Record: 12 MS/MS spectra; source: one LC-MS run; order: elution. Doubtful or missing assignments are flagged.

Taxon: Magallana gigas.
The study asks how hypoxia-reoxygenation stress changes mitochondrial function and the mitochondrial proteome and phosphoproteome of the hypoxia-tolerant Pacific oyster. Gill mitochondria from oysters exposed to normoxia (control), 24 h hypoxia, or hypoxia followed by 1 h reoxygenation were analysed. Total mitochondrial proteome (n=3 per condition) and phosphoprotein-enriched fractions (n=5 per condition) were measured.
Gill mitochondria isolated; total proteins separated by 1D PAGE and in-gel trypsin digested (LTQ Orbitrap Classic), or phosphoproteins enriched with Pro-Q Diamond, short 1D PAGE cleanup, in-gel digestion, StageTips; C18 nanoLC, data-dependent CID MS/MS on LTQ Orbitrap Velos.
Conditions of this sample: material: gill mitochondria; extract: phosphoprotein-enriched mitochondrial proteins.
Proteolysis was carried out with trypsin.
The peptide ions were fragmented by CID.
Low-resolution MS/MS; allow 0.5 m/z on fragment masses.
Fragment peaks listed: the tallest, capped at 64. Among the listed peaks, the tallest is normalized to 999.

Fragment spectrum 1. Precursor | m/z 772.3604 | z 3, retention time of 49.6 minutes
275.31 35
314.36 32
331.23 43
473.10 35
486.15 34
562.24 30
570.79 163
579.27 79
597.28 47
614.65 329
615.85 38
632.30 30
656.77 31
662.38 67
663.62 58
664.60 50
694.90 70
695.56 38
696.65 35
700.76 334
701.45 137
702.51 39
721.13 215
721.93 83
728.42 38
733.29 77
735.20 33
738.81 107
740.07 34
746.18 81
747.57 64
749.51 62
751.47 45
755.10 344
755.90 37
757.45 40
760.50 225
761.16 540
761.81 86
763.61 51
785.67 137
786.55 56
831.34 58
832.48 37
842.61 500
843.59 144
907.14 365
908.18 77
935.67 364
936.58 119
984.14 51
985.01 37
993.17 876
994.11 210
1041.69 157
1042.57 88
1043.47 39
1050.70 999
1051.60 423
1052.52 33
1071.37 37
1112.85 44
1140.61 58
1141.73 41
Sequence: TNDN[Deamidated]GENENVSPVIESNPEKK
Conf.: high, 90%
Formula: C94H151N27O41
Calculated monoisotopic mass: 2314.0561 Da
Protein match: Mitochondria-eating protein C-terminal domain-containing protein (A0A8W8KSA7)
Residues the ladder does not order: N9-V10, P12-I14, E15-E19
Ion assignments: 275.31: y(2), 331.23: b(3), 486.15: b(5)-NH3, 570.79: y(10)++, 597.28: y(5)-H2O, 614.65: y(11)++, 632.30: b(6), 700.76: y(19)+++, 721.13: y(13)++, 738.81: y(20)+++, 746.18: b(7), 785.67: y(14)++, 831.34: y(7), 832.48: y(7) isotope, 842.61: y(15)++, 907.14: y(16)++, 935.67: y(17)++, 993.17: y(18)++, 1041.69: y(19)-H2O++, 1050.70: y(19)++, 1140.61: y(10), 1141.73: y(10) isotope

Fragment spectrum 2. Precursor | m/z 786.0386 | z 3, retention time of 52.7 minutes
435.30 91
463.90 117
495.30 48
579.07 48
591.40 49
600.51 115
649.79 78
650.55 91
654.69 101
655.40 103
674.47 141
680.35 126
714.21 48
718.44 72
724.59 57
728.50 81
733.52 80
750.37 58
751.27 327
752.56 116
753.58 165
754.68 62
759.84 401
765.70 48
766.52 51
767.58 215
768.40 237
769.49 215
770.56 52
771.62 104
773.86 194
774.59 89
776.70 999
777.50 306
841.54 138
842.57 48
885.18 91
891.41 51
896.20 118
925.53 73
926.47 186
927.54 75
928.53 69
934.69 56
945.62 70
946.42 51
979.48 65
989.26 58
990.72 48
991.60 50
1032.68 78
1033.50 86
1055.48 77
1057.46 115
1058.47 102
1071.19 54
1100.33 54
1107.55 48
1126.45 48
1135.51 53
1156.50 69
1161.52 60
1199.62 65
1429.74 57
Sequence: RPAESEEEEVGSEHDSVITVR via the M+1 peak
Conf.: very high, 99%
Formula: C96H155N29O40
Calculated monoisotopic mass: 2354.0986 Da
Residues the ladder does not order: P2-E9, G11-S12, H14-D15, I18-R21
Ion assignments: 463.90: y(8)++, 579.07: b(10)++, 600.51: y(11)++, 649.79: y(12)++, 674.47: y(6), 841.54: b(15)++, 885.18: b(16)++, 926.47: y(8), 927.54: y(8) isotope, 934.69: b(17)++, 1055.48: y(9), 1057.46: b(9), 1100.33: y(20)++, 1156.50: b(10), 1199.62: y(11), 1429.74: b(13)

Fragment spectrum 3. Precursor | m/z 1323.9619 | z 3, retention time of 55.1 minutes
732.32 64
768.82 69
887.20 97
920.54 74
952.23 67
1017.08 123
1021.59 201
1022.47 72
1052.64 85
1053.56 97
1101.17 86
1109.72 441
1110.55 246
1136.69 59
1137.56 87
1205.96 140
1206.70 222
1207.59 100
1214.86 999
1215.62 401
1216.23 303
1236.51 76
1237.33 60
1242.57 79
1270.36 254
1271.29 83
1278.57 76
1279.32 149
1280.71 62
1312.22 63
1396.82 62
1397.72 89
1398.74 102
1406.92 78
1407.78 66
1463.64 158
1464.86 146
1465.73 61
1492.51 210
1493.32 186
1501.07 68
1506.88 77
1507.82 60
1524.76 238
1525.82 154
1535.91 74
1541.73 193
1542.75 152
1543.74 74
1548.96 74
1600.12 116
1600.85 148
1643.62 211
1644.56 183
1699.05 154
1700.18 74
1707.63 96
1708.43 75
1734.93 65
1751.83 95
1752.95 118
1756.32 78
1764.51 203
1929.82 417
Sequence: LNSQLQSSQGNQQ[Deamidated]QPINANQQQAGGNVDTMNAAEKEK
Conf.: very low, 20%
Lower-ranked matches: LNSQLQSSQGN[Deamidated]QQQPINANQQQAGGNVDTMNAAEKEK, very low, 20%; LNSQLQSSQGNQ[Deamidated]QQPINANQQQAGGNVDTMNAAEKEK, very low, 10%; LNSQLQSSQ[Deamidated]GNQQQPINANQQQAGGNVDTMNAAEKEK, very low, 10%
Ion assignments (top candidate): 732.32: y(14)++, 920.54: y(8), 1017.08: y(19)++, 1021.59: y(9), 1022.47: y(9) isotope, 1052.64: y(20)++, 1109.72: y(21)++, 1136.69: y(10), 1214.86: y(23)++, 1278.57: y(24)++, 1397.72: b(13)-NH3, 1463.64: y(14), 1524.76: b(14)-H2O, 1600.12: y(30)++, 1643.62: y(31)++, 1707.63: y(32)++, 1734.93: b(16)-H2O, 1752.95: b(16), 1764.51: y(33)++

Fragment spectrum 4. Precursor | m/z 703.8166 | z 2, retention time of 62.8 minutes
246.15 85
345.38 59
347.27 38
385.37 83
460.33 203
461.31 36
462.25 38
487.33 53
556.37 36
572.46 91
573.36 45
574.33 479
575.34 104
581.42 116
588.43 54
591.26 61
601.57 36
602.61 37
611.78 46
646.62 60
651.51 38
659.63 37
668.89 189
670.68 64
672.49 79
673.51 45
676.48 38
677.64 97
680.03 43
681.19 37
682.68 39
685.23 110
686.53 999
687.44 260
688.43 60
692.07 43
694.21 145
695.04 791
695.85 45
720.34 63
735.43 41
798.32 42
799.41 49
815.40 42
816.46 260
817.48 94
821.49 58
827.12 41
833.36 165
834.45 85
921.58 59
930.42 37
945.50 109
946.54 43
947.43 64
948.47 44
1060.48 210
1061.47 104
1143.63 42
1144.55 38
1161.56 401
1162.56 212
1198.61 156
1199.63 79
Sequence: NMTDEEINN[Deamidated]GLR
Conf.: high, 90%
Formula: C55H91N17O24S
Calculated monoisotopic mass: 1405.6144 Da
Residues the ladder does not order: N1-M2, G10-R12
Ion assignments: 246.15: b(2), 345.38: y(3), 347.27: b(3), 460.33: y(4), 461.31: y(4) isotope, 462.25: b(4), 556.37: y(5)-H2O, 572.46: y(10)-H2O++, 574.33: y(5), 575.34: y(5) isotope, 581.42: y(10)++, 591.26: b(5), 687.44: y(6), 688.43: y(6) isotope, 695.04: p-H2O++, 720.34: b(6), 799.41: y(7)-NH3, 815.40: b(7)-H2O, 816.46: y(7), 817.48: y(7) isotope, 833.36: b(7), 834.45: b(7) isotope, 930.42: b(8)-NH3, 945.50: y(8), 946.54: y(8) isotope, 947.43: b(8), 948.47: b(8) isotope, 1060.48: y(9), 1061.47: y(9) isotope, 1143.63: y(10)-H2O, 1161.56: y(10), 1162.56: y(10) isotope

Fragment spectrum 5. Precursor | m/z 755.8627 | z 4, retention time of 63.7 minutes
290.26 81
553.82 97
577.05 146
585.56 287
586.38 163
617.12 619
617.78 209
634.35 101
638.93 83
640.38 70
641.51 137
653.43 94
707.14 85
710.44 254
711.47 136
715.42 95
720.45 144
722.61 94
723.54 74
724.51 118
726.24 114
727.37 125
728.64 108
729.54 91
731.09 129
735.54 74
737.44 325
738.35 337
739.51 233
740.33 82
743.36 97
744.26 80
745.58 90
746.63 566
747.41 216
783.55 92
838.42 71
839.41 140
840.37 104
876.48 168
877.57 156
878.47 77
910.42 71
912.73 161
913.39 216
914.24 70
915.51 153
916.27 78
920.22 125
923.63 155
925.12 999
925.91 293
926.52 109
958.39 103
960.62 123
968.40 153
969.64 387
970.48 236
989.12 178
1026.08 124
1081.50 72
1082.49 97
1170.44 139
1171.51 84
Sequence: M[Oxidation]LGNHDKTEGAPGEGGDAALLEEGGALHGAK via the M+2 peak
Conf.: very high, 98%
Formula: C125H200N38O47S
Calculated monoisotopic mass: 3017.4149 Da
Residues the ladder does not order: M1-T8, G10-A11, G13-E14, D17-A19, G25-K31
Ion assignments: 617.12: y(20)+++, 634.35: b(12)++, 653.43: y(7), 710.44: y(8), 711.47: y(8) isotope, 726.24: y(15)++, 727.37: b(14)++ or b(22)+++, 783.55: y(17)++, 839.41: y(9), 876.48: y(19)++, 912.73: b(19)++, 913.39: b(8), 914.24: b(8) isotope, 925.12: y(20)++, 960.62: y(21)++ or b(20)-H2O++, 968.40: y(10), 969.64: b(20)++, 989.12: y(22)++, 1026.08: b(21)++, 1170.44: b(11), 1171.51: b(11) isotope

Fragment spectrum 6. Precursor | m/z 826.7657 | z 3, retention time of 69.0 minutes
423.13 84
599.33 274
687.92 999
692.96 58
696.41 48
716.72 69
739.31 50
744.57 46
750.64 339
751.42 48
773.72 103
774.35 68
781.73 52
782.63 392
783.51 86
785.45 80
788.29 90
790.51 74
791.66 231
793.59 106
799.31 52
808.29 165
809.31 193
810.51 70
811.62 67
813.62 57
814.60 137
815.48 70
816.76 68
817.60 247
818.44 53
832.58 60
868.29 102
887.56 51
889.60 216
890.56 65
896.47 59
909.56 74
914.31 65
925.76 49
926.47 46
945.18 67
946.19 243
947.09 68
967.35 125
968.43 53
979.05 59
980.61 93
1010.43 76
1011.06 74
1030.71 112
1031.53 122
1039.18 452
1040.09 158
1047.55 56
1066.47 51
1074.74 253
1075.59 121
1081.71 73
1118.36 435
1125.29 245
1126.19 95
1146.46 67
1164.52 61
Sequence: DLTAGELDVPENKKPENNKPVAV via the M+1 peak
Conf.: moderate, 75%
Lower-ranked matches: DLTAGELDVPEN[Deamidated]KKPENNKPVAV, very low, 5%
Ion assignments (top candidate): 750.64: y(21)+++, 782.63: y(14)++, 788.29: y(22)+++, 889.60: y(16)++, 896.47: b(9)-H2O, 914.31: b(9), 946.19: y(17)++, 967.35: y(9), 968.43: y(9) isotope, 1039.18: y(19)++, 1074.74: y(20)++, 1125.29: y(21)++

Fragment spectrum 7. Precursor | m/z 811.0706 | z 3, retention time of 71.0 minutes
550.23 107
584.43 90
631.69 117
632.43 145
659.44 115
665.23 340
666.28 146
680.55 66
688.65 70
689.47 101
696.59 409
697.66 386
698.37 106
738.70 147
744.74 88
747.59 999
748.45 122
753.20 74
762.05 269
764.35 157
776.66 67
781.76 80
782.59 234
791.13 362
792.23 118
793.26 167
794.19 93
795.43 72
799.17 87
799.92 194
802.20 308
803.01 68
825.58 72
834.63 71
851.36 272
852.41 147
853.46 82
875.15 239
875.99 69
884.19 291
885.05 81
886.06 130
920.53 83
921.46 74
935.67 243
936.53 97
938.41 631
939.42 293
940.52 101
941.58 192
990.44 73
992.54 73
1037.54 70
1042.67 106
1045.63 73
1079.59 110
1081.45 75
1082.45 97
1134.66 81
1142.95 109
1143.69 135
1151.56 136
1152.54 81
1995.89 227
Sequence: VLEPKDEPSATLNVSSVDC[Propionamide]QTK
Conf.: moderate, 70%
Ion assignments: 550.23: y(4), 584.43: b(11)++, 665.23: y(5), 666.28: y(5) isotope, 747.59: b(14)++, 764.35: y(6), 791.13: b(15)++, 825.58: b(16)-H2O++, 834.63: b(16)++, 851.36: y(7), 852.41: y(7) isotope, 875.15: b(17)-H2O++ or y(16)++, 884.19: b(17)++, 938.41: y(8), 939.42: y(8) isotope, 941.58: b(18)++, 1037.54: y(9), 1045.63: y(19)++, 1142.95: b(21)++, 1151.56: y(10), 1152.54: y(10) isotope

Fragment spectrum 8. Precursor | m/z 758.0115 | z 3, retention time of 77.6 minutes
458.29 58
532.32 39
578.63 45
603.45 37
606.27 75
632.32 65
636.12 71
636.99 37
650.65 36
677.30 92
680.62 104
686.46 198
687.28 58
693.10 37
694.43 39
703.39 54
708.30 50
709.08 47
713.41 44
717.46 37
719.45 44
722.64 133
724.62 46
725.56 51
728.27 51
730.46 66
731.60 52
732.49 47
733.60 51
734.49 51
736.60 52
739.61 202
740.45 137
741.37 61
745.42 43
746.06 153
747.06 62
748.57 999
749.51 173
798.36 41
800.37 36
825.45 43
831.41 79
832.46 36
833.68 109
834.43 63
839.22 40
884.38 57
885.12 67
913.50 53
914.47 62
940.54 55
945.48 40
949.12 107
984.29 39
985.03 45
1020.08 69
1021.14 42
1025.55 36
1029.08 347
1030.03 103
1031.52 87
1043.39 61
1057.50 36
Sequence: TLC[Carbamidomethyl]ETFDNVQKEEASSQER via the M+1 peak
Conf.: moderate, 65%
Lower-ranked matches: TLC[Carbamidomethyl]ETFDN[Deamidated]VQKEEASSQER, very low, 10%; TLC[Carbamidomethyl]ETFDNVQ[Deamidated]KEEASSQER, very low, 5%
Ion assignments (top candidate): 606.27: y(5), 677.30: y(6), 686.46: y(17)+++, 833.68: b(14)++ or y(14)++, 949.12: y(16)++, 1029.08: y(17)++

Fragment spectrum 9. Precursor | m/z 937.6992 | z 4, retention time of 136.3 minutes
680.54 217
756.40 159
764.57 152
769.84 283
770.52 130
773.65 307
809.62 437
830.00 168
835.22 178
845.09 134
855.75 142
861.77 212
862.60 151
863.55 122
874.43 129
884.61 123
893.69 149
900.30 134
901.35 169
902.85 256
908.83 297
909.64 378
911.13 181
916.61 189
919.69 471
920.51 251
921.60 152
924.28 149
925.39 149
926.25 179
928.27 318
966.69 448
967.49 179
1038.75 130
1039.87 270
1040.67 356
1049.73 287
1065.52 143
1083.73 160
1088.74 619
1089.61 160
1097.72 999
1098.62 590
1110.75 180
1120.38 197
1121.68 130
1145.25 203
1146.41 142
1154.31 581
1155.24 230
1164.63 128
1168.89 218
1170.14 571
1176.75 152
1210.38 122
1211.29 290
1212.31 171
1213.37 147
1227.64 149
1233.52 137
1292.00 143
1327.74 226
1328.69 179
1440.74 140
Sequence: VKEIIDSYDTYLLDM[Oxidation]DGTLWGTDHYSSIPGTPK via the M+1 peak
Conf.: high, 90%
Formula: C168H252N38O57S
Calculated monoisotopic mass: 3745.7709 Da
Residues the ladder does not order: V1-T10, D16-L19, W20-K33
Ion assignments: 680.54: y(13)++ or b(6)-H2O, 773.65: y(14)++, 835.22: b(14)++, 908.83: y(17)++ or b(15)++, 966.69: y(18)++, 1097.72: y(20)++, 1154.31: y(21)++, 1164.63: b(10), 1327.74: b(11), 1328.69: b(11) isotope, 1440.74: b(12)

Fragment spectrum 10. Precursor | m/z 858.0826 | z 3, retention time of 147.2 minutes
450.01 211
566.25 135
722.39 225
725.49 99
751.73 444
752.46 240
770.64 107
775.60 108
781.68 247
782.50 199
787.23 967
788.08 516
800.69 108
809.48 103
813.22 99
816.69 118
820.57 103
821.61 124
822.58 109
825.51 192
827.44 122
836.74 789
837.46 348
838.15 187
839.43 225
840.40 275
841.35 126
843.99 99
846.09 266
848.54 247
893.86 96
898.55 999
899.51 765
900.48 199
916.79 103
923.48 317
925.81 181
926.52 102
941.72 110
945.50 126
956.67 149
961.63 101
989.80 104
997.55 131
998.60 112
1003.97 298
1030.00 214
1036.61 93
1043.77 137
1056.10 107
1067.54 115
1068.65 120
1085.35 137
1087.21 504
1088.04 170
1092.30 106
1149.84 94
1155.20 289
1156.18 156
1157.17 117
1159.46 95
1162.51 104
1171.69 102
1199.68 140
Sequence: LVC[Carbamidomethyl]ASNANN[Deamidated]TLTEFINSGVYDIR
Conf.: low, 40%
Lower-ranked matches: LVC[Carbamidomethyl]ASNAN[Deamidated]NTLTEFINSGVYDIR, very low, 25%; LVC[Carbamidomethyl]ASN[Deamidated]ANNTLTEFINSGVYDIR, very low, 25%
Ion assignments (top candidate): 566.25: y(4), 722.39: y(6), 809.48: y(7), 825.51: b(15)++, 923.48: y(8), 945.50: b(9), 1003.97: b(19)++, 1036.61: y(9), 1159.46: b(11), 1199.68: b(22)++

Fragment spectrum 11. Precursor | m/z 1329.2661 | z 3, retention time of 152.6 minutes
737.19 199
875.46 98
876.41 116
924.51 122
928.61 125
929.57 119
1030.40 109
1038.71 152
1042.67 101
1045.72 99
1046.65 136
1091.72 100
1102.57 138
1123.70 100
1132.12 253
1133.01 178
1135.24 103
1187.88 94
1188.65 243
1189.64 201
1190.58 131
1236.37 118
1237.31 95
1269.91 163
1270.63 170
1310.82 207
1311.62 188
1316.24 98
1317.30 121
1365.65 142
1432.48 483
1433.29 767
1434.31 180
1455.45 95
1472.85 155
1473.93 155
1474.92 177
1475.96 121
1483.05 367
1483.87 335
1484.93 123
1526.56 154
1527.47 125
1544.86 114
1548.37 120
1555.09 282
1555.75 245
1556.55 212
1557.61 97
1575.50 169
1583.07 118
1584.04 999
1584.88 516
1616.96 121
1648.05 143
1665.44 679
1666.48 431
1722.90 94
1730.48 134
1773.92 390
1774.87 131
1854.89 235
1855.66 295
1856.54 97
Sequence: FQYSEYGGSTPDLYIWNDMNEPSVFN[Deamidated]GPEITFHK via the M+2 peak
Conf.: low, 50%
Lower-ranked matches: FQYSEYGGSTPDLYIWNDMN[Deamidated]EPSVFNGPEITFHK via the M+2 peak, very low, 30%; FQYSEYGGSTPDLYIWN[Deamidated]DMNEPSVFNGPEITFHK via the M+2 peak, very low, 5%
Ion assignments (top candidate): 875.46: b(7), 924.51: y(16)++, 928.61: y(8), 1132.12: y(19)++, 1188.65: y(20)++, 1432.48: y(24)++, 1483.05: y(25)++, 1526.56: y(26)++, 1548.37: b(27)-H2O++, 1555.09: y(27)++, 1584.04: y(28)++, 1665.44: y(29)++, 1854.89: y(32)++

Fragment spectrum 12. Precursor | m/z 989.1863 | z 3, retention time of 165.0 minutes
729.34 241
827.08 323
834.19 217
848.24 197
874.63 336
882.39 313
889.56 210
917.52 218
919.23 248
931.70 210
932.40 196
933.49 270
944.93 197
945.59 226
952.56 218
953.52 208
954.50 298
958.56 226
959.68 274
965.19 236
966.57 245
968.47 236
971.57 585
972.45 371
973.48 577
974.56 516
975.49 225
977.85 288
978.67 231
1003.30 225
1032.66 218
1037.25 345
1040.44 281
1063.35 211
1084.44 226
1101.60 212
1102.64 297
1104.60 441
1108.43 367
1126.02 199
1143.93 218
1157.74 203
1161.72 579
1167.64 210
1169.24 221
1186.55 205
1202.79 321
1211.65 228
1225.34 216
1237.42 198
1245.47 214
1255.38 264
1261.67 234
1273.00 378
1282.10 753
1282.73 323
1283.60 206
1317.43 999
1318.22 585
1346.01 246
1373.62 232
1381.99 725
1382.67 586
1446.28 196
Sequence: LQ[Deamidated]VEHTVTEEVTGIDLVQSQIQIAEGK
Conf.: very low, 25%
Lower-ranked matches: LQVEHTVTEEVTGIDLVQ[Deamidated]SQIQIAEGK, very low, 20%; LQVEHTVTEEVTGIDLVQSQ[Deamidated]IQIAEGK, very low, 10%
Ion assignments (top candidate): 827.08: b(15)++, 874.63: b(16)-H2O++, 973.48: y(9), 1040.44: b(19)++, 1101.60: y(10), 1104.60: b(20)++, 1167.64: b(10), 1225.34: b(22)++, 1282.10: b(23)++, 1317.43: b(24)++, 1381.99: b(25)++